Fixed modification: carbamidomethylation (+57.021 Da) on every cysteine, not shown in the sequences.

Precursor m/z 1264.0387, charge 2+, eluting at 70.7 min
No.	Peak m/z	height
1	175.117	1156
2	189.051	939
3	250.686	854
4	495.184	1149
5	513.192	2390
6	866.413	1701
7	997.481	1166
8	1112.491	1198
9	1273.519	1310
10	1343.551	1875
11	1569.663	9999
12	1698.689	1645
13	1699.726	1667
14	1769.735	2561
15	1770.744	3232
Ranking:
* EGENTQVAEPEACDQMYESLAR, highly likely
Modifications: only the fixed ones
Molecular formula: C102H159N29O42S2
Bond coverage: 7 of 21
Source protein: Ubiquinol-cytochrome c reductase complex assembly factor 2 (UQCC2, Q9BRT2)
Residues: 41-62
Neutral mass: 2526.063 Da
Marked peaks:
mz,ion
175.117,y1
513.192,b5-H2O
997.481,y8
1112.491,y9
1343.551,y11
1569.663,y13
1698.689,y14
1769.735,y15
1770.744,y15 iso1

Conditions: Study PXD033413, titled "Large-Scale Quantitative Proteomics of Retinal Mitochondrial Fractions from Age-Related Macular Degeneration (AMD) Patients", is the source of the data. Taxonomy: Homo sapiens. Sample details: material: retinal pigment epithelium, organelle-enriched fraction; clinical group: no AMD (Minnesota Grading System stage 1). Digestion of the proteins employed trypsin. Instrument used: Orbitrap Fusion Lumos.